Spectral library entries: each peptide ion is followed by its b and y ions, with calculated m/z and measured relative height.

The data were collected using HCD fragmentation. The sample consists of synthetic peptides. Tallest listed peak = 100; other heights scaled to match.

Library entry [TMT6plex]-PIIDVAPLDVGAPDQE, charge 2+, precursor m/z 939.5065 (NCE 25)
276.119 9 y2
391.146 3 y3
488.199 100 y4
553.391 2 b3
559.236 8 y5
616.257 10 y6
668.418 6 b4
715.326 5 y7
767.486 10 b5
830.353 2 y8
838.524 27 b6
1040.490 7 y10
1048.660 4 b8
1111.527 2 y11
1163.687 8 b9
1262.756 11 b10
1319.777 4 b11
1390.814 26 b12

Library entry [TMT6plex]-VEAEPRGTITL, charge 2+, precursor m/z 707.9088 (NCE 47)
132.102 9 y1
233.150 25 y2
329.239 50 b1
456.261 6 b6^2+
458.281 86 b2
484.772 1 b7^2+
529.318 62 b3
535.296 3 b8^2+
642.361 2 b10^2+
658.361 100 b4
660.404 2 y6
755.414 4 b5
757.457 56 y7
886.499 2 y8
957.536 8 y9
1069.584 2 b8
1086.579 5 y10

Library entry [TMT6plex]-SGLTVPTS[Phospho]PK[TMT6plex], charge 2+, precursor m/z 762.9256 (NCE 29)
317.202 7 b1
374.224 5 b2
376.276 11 y1
473.328 100 y2
487.308 12 b3
588.355 33 b4
687.424 65 b5
784.477 1 b6
838.427 10 y5
885.524 2 b7
1038.543 1 y7

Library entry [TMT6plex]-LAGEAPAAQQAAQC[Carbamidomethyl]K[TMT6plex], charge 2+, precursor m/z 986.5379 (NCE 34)
343.254 56 b1
376.276 39 y1
414.291 44 b2
471.313 19 b3
536.306 41 y2
567.300 5 y8^2+
600.355 98 b4
651.345 14 y10^2+
664.365 37 y3
671.393 100 b5
686.864 3 y11^2+
735.402 39 y4
768.445 5 b6
806.439 31 y5
839.482 19 b7
910.520 21 b8
934.498 25 y6
1038.578 16 b9
1062.556 21 y7
1133.594 15 y8
1166.637 15 b10
1204.631 8 y9
1237.674 14 b11
1301.683 84 y10
1308.711 11 b12
1372.720 27 y11
1436.770 7 b13
1501.763 4 y12
1558.785 14 y13
1596.800 5 b14
1629.822 12 y14

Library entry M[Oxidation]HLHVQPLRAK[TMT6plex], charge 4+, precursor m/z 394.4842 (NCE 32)
268.126 3 b4^2+
271.855 3 y5^3+
285.102 4 b2
302.211 2 y3^2+
358.753 3 y4^2+
376.276 6 y1
381.689 2 b6^2+
393.250 10 y8^3+
398.186 6 b3
407.279 100 y5^2+
430.945 5 y9^3+
447.313 6 y2
471.308 30 y6^2+
476.631 5 y10^3+
520.843 26 y7^2+
535.245 8 b4
589.372 13 y8^2+
634.313 2 b5
645.914 4 y9^2+

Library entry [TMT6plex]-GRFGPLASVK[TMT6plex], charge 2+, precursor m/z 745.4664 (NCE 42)
287.192 11 b1
372.721 2 b5^2+
376.276 100 y1
443.293 38 b2
464.782 5 b7^2+
475.344 23 y2
508.298 7 b8^2+
562.376 44 y3
590.361 7 b3
602.374 10 y9^2+
633.413 23 y4
647.383 7 b4
744.435 4 b5
746.497 6 y5
843.550 16 y6
857.519 4 b6
900.572 25 y7
928.557 5 b7
1015.589 8 b8
1047.640 9 y8
1114.657 10 b9

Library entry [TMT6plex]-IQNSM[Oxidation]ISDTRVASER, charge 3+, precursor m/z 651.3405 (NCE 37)
175.119 24 y1
304.162 1 y2
343.254 10 b1
359.204 4 y6^2+
391.194 1 y3
409.728 100 y7^2+
462.231 5 y4
467.241 2 y8^2+
471.313 7 b2
561.299 8 y5
567.299 2 y10^2+
585.356 6 b3
672.388 7 b4
818.448 2 y7
819.423 4 b5
1134.566 1 b8